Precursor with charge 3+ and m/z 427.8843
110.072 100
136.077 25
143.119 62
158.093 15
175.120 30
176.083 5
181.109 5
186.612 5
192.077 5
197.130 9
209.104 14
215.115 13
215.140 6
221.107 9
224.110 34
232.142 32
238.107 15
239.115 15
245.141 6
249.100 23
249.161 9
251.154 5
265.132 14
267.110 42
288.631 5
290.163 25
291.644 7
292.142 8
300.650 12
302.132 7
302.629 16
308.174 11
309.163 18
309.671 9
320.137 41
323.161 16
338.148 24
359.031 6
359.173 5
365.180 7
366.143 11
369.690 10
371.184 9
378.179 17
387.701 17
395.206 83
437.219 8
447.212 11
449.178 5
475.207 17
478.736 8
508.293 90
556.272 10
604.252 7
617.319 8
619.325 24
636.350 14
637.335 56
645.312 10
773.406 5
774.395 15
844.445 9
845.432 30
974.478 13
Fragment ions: y1+ +R = 175.120; y2+ +G = 232.142; y3+ +Y = 395.206; y4+ +L = 508.293; y5+ +Q[Deamidated] = 637.335; y6+ +H = 774.395; y6++ = 387.701; y7+ +A = 845.432; y8+ +E = 974.478; y9++ +H = 556.272; y9+++ = 371.184; b3+ +GLH = 308.174; b4+ +E = 437.219; b6+ +AH = 645.312; b6++ = 323.161; y1-NH3+ = 158.093; y2-NH3+ = 215.115; y3-NH3+ = 378.179; y8-H2O++ = 478.736; b3-H2O+ = 290.163; a2+ = 143.119; a6+ = 617.319; internal AH-CO = 181.109; internal AH = 209.104; internal HE-CO = 239.115; internal HE-H2O = 249.100; internal LH = 251.154; internal HE = 267.110; internal HEA-H2O = 320.137; internal HEA = 338.148; internal HEAH = 475.207; immonium H = 110.072; immonium Y = 136.077
Potential peptides:
#1 GLHEAHQ[Deamidated]LYGR | near certain, 99%
Mods: deamidation on Q7 | Monoisotopic mass: 1280.6262 Da | Precursor error: +3.8 ppm | Protein's organism: Homo sapiens | Precursor neutral mass: 1280.631 Da

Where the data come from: Taxon: Homo sapiens. Proteolytic enzyme: trypsin. Fragmentation type: HCD.